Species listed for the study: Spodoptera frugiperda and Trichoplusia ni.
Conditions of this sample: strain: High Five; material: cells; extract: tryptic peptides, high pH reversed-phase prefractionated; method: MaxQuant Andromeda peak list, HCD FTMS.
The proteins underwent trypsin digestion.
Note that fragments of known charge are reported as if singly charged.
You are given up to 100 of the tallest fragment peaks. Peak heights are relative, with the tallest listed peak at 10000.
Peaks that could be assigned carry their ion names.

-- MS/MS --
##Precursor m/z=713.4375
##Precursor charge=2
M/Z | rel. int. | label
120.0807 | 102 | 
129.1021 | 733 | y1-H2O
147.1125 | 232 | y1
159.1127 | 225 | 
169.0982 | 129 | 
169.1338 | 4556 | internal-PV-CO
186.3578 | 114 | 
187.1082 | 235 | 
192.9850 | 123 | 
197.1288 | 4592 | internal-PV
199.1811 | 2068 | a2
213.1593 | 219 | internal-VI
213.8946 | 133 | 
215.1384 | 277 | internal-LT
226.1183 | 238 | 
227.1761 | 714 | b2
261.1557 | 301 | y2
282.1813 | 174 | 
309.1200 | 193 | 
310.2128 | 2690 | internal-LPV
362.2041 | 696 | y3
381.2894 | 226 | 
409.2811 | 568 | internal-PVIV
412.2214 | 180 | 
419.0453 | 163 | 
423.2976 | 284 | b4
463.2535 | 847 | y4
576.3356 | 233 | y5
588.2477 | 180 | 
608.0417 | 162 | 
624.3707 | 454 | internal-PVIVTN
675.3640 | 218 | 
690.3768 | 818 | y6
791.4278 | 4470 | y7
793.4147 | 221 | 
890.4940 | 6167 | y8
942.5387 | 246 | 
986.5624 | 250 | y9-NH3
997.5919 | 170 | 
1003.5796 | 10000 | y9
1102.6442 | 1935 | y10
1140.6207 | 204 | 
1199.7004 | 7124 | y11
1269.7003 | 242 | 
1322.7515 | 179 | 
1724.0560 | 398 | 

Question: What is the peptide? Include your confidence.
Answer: {"LLPVIVTNLTTNK": "99%"}

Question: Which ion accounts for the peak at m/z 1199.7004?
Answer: m/z 1199.7004 is identified as y11, representing the last 11 residues (PVIVTNLTTNK), charge 1+.

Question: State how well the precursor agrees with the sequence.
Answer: Theory gives m/z 713.4374; the error is then +0.1 ppm.

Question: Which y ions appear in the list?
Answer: y1, y2, y3, y4, y5, y6, y7, y8, y9, y10 and y11.

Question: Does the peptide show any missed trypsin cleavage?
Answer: Count: 0.